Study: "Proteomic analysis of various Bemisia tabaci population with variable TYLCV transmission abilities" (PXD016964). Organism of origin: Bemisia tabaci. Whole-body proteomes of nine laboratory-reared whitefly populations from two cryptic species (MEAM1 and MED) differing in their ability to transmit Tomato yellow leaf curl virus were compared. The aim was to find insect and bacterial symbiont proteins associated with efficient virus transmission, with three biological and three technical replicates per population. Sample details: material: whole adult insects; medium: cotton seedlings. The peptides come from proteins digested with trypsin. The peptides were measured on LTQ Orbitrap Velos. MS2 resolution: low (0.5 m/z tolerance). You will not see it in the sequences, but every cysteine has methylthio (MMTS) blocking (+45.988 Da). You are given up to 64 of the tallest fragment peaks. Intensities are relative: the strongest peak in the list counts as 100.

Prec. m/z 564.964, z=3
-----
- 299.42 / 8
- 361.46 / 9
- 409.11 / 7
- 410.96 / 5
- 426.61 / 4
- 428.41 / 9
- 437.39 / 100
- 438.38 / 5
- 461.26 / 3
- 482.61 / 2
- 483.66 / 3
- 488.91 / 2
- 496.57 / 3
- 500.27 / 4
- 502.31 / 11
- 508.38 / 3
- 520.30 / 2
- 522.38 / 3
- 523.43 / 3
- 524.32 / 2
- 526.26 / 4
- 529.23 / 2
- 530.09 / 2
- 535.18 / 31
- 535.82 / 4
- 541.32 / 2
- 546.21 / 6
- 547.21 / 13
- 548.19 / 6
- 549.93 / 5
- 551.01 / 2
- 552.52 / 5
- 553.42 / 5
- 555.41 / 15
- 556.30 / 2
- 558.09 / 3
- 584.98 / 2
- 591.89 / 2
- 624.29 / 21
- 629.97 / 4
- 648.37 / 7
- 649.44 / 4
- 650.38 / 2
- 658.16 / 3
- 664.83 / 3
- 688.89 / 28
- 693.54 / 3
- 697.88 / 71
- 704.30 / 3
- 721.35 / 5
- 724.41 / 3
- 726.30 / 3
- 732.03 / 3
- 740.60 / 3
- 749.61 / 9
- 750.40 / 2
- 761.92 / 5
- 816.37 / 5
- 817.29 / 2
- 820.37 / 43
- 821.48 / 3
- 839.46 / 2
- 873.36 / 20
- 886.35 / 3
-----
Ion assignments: b7²⁺ = 361.46, y7-H2O²⁺ = 428.41, y7²⁺ = 437.39, y4-H2O = 529.23, y9²⁺ = 535.18, y4 = 547.21, y4 isotope = 548.19, b6 = 624.29, y5 = 648.37, y12-H2O²⁺ = 688.89, y12²⁺ = 697.88, b7 = 721.35, b8 = 820.37, b8 isotope = 821.48, y7 = 873.36
First choice: GLQPDIPVPQTWGER (confidence 99%)
Calculated mass: 1691.8631 Da | Intensity explained: 65% | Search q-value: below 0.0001 | Organism: Bemisia tabaci